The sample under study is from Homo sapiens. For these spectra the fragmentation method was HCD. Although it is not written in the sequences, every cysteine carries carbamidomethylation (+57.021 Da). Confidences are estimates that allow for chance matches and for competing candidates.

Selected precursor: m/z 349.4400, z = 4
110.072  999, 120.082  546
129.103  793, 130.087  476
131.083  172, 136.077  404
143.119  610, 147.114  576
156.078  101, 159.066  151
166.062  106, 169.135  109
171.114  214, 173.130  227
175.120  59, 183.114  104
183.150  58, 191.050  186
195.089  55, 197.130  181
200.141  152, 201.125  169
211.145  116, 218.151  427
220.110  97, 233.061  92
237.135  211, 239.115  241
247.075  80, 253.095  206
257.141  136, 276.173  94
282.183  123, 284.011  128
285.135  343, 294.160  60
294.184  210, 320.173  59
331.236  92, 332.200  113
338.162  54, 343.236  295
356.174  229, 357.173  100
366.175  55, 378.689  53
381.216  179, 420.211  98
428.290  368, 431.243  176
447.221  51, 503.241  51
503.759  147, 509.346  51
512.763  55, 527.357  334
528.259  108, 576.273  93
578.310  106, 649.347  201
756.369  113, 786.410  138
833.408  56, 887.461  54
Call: LGTVHTHAFHFK - 99%
Protein match: Amine oxidase [copper-containing] 2 (AOC2, O75106); Position in protein: 512-523; Taxon: Homo sapiens
Annotated peaks: H immonium (110.072), F immonium (120.082), y1-H2O (129.103), y1-NH3 (130.087), a2 (143.119), y1 (147.114), b2 (171.114), y2-H2O (276.173), y2 (294.184), int(HAF) (356.174), y3 (431.243), int(AFHF) (503.241), y8-H2O²⁺ (503.759), y8²⁺ (512.763), y4 (578.310), y5 (649.347), y6 (786.410), y7 (887.461)